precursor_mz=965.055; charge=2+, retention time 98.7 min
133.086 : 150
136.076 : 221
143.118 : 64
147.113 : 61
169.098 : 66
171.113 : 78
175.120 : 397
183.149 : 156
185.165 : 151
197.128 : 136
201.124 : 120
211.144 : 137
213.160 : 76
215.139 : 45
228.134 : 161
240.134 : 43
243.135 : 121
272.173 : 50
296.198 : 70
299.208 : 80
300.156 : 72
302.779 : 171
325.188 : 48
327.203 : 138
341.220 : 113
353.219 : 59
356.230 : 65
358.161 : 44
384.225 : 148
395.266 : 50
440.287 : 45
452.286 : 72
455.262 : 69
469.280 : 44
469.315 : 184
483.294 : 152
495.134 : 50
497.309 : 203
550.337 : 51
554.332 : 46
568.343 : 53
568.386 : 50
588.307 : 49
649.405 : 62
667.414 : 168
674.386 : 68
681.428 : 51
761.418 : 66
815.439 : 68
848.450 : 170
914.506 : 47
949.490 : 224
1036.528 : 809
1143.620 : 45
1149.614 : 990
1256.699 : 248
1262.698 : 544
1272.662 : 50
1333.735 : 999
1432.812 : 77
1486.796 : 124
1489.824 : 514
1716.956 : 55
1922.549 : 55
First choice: VLGGLGVAILSTSSGLLTDR
Confidence in the match: confident, 99%
Elemental formula: C84H149N23O28
Calculated mass: 1928.0942 Da
Matched intensity: 69%
Cleavages seen: 13 of 19
Neutral mass: 1928.095 Da
Annotation:
- y(13), 1333.735
- y(11), 1149.614
- y(10), 1036.528
- y(12), 1262.698
- y(15), 1489.824
- y(1), 175.120
- y(9), 949.490
- b(6), 497.309
- a(6), 469.315
- y(8), 848.450
- b(8), 667.414
- int LGG, 228.134
- a(2), 185.165
- b(4), 327.203
- int LT-18, 197.128
- int LS, 201.124
- int LGGL, 341.220
- a(4), 299.208
- int LG, 171.113
- y(14), 1432.812
- b(2), 213.160
- y(6), 674.386
- y(7), 761.418
- int LG-28, 143.118
- b(8)-18, 649.405
- y(18), 1716.956
- int LT, 215.139
- b(5), 440.287

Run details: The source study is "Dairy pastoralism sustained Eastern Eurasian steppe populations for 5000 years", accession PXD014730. The protease here was trypsin. Source instrument: Q Exactive.